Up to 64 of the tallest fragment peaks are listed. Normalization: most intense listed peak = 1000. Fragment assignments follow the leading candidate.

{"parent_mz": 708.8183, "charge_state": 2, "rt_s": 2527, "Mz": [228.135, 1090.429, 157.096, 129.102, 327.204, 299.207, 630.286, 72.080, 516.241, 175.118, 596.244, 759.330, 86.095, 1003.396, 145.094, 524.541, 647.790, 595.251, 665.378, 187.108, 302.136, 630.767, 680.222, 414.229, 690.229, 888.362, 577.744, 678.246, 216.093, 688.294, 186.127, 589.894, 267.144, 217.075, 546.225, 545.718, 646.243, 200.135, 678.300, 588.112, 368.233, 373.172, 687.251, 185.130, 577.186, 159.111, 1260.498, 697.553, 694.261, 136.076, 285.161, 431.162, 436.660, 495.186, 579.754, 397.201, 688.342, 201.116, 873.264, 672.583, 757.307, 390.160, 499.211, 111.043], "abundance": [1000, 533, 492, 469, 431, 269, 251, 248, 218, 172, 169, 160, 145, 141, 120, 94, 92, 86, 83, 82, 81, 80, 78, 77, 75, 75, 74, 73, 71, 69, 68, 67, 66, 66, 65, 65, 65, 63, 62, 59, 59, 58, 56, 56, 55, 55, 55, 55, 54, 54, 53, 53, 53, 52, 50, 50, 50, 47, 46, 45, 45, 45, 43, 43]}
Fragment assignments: [(175.118, "y(1)"), (516.241, "y(4)"), (630.286, "y(5)"), (759.330, "y(6)"), (888.362, "y(7)"), (1003.396, "y(8)"), (1090.429, "y(9)"), (545.718, "y(9)^2"), (595.251, "y(10)^2"), (630.767, "y(11)^2"), (157.096, "b(1)"), (228.135, "b(2)"), (327.204, "b(3)"), (414.229, "b(4)"), (499.211, "y(4)-17"), (129.102, "a(1)"), (299.207, "a(3)"), (159.111, "VS-28 internal"), (187.108, "VS internal"), (302.136, "VSD internal"), (373.172, "AVSD internal"), (72.080, "V immonium"), (86.095, "L/I immonium"), (546.225, "y(9)^2 13C")]
Best hit: (carb)-LAVSDEENPEDR (90%)
Theoretical neutral mass: 1415.6165 Da; Precursor error: +3.9 ppm; Bonds covered: 9 of 11; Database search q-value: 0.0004; Measured neutral mass: 1415.622 Da; Stretches of unproven order: P9-D11

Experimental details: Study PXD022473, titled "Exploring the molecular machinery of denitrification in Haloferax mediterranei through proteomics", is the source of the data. The biological source of the sample is Haloferax mediterranei ATCC 33500. The sample: strain: R-4 (ATCC 33500); material: membrane fraction (detergent micelles); genotype: wild type; treatment: anaerobic with 50 mM nitrate (denitrifying); time: 6 days anaerobic incubation; medium: 20% salt water with 0.5% yeast extract; extract: Triton X-100 solubilised membrane proteins; method: reversed-phase peptide LC, positive ESI QTOF, Auto MS/MS. The peptides come from proteins digested with trypsin. Fragmentation by CID.